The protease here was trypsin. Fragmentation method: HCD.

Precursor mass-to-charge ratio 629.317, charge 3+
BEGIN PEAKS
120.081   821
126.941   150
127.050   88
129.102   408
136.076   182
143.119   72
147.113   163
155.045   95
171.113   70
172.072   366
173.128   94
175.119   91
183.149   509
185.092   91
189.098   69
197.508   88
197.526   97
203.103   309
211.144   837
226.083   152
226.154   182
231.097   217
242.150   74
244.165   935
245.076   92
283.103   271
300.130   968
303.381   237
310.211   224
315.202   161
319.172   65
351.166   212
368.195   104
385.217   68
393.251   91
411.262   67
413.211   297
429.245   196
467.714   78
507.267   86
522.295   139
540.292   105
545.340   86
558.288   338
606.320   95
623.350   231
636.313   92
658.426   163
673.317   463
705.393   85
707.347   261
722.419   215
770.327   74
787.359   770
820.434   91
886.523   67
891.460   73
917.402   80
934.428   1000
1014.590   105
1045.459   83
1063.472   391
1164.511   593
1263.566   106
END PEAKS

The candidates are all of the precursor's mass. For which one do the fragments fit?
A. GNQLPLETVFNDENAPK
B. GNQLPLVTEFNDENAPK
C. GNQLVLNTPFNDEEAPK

Best fit: B

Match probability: 99%
Explained peaks: {"934.428": "y8", "300.130": "b3", "244.165": "y2", "211.144": "internal LP", "120.081": "F immonium", "787.359": "y7", "1164.511": "y10", "183.149": "internal LP-CO", "673.317": "y6", "129.102": "y1-H2O", "1063.472": "y9", "172.072": "b2", "558.288": "y5", "203.103": "internal TE-CO", "413.211": "b4", "283.103": "b3-NH3", "623.350": "b6", "310.211": "internal PLV", "231.097": "internal TE", "722.419": "b7", "429.245": "y4", "226.154": "y2-H2O", "147.113": "y1", "315.202": "y3", "1263.566": "y11", "155.045": "b2-NH3", "606.320": "b6-NH3", "245.076": "internal DE", "705.393": "b7-NH3", "1045.459": "y9-H2O", "917.402": "y8-NH3", "467.714": "y8++", "770.327": "y7-NH3", "242.150": "internal QL", "385.217": "a4", "411.262": "internal PLVT"}